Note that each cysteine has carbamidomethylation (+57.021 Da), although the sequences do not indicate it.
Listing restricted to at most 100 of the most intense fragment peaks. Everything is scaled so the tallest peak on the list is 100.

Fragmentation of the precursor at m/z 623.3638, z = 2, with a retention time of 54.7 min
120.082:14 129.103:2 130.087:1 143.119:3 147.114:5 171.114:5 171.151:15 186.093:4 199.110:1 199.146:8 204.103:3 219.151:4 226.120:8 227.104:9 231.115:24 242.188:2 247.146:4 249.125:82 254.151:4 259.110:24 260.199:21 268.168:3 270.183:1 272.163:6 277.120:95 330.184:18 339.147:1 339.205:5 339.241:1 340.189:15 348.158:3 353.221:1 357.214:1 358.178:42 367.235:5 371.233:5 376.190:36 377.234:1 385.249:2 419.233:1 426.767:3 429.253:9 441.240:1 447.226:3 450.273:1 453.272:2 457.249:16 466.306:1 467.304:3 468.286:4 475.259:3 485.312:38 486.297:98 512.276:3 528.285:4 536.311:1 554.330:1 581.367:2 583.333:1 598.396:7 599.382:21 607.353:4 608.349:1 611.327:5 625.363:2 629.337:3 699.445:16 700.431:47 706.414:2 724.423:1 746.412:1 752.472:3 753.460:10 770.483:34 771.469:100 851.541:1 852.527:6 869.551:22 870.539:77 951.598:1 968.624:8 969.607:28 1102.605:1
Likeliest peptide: EFVVATLPQ(deam)LK
Assignment confidence: 99%
Mods: deamidation on Q9; Calculated mass: 1244.7016 Da; Matched intensity: 80%; Backbone bonds with an ion: 8 of 10; Observed mass: 1244.713 Da
Explained peaks: 771.469 (y7) | 486.297 (y4) | 277.120 (b2) | 249.125 (a2) | 870.539 (y8) | 700.431 (y6) | 358.178 (b3-18) | 485.312 (y9^2) | 376.190 (b3) | 969.607 (y9) | 259.110 (b2-18) | 260.199 (y2) | 599.382 (y5) | 457.249 (b4-18) | 171.151 (internal VV-28) | 340.189 (internal LPQ(deam)) | 120.082 (immonium F) | 753.460 (y7-18) | 227.104 (internal PQ(deam)) | 199.146 (internal VV) | 852.527 (y8-18) | 272.163 (internal VAT) | 147.114 (y1) | 171.114 (internal VA) | 371.233 (y3-18) | 254.151 (internal VAT-18) | 528.285 (b5-18) | 219.151 (internal FV-28) | 247.146 (internal FV) | 468.286 (y4-18) | 475.259 (b4) | 143.119 (internal VA-28) | 629.337 (b6-18) | 426.767 (y8-18^2) | 385.249 (internal VATL) | 129.103 (y1-18) | 453.272 (internal LPQ(deam)L) | 242.188 (y2-18) | 270.183 (internal VVA) | 130.087 (y1-17) | 199.110 (internal PQ(deam)-28) | 951.598 (y9-18) | 377.234 (y7-18^2) | 441.240 (internal TLPQ(deam))

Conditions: The sample derives from Homo sapiens. The protease here was trypsin. The data were collected using HCD fragmentation.